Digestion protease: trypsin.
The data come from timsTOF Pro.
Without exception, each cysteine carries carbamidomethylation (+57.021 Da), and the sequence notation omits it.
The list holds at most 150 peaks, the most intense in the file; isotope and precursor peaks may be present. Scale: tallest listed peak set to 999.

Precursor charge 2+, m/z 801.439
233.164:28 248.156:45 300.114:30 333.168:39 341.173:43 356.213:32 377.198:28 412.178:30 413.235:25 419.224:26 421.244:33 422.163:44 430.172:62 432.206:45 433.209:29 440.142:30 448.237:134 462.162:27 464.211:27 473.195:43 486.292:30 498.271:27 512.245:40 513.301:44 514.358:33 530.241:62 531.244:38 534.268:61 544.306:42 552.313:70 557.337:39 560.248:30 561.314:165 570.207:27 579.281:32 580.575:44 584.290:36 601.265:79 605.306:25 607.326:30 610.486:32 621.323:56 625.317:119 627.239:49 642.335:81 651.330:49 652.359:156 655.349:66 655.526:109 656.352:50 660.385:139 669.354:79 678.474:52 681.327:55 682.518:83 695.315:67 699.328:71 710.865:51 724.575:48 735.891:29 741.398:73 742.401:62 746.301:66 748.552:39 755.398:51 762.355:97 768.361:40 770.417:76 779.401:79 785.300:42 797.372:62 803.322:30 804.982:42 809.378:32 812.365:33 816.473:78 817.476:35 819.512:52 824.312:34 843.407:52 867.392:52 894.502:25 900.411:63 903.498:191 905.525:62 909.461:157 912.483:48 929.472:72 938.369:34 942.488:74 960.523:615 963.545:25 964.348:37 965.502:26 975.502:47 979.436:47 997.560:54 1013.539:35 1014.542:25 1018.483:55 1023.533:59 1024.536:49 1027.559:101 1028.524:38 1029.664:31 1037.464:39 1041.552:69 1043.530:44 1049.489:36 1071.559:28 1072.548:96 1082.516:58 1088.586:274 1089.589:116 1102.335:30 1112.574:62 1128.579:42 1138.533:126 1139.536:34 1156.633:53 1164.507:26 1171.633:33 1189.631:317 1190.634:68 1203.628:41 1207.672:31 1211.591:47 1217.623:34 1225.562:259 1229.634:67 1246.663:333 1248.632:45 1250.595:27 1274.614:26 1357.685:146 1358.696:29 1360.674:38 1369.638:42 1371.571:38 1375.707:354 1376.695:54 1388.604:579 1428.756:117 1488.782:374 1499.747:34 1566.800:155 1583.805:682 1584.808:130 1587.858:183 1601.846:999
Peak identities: 960.523 (y10); 1488.782 (y15); 1375.707 (y14); 1246.663 (y13); 1189.631 (y12); 1088.586 (y11); 903.498 (y9); 561.314 (y5); 1357.685 (y14-H2O); 660.385 (y6); 448.237 (y4); 625.317 (b6-NH3); 1089.589 (y11 13C); 642.335 (b6); 816.473 (y8); 942.488 (b10); 1041.552 (b11); 1190.634 (y12 13C); 1229.634 (y13-NH3); 1023.533 (b11-H2O); 843.407 (b9); 1024.536 (b11-H2O 13C); 248.156 (y2); 544.306 (y5-NH3); 817.476 (y8 13C); 1171.633 (y12-H2O); 356.213 (b3); 1207.672 (b13-H2O); 1358.696 (y14-H2O 13C); 735.891 (y15-H2O++); 1071.559 (y11-NH3); 377.198 (y3); 413.235 (b4)
Putative peptide: LLEGTQGSGVVLAETK
Confidence: 99%
Close rivals: none close
Mods: none
Elemental formula: C69H120N18O25
Calculated monoisotopic mass: 1600.8672 Da
Backbone bonds with an ion: 14 of 15
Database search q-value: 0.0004
Measured neutral mass: 1600.863 Da
Likely interfering peptide: TIYSGGDDAATQYLK, charge 2, m/z 801.88; its peaks: 652.359 (y5); 909.461 (y8); 1138.533 (y11); 1225.562 (y12)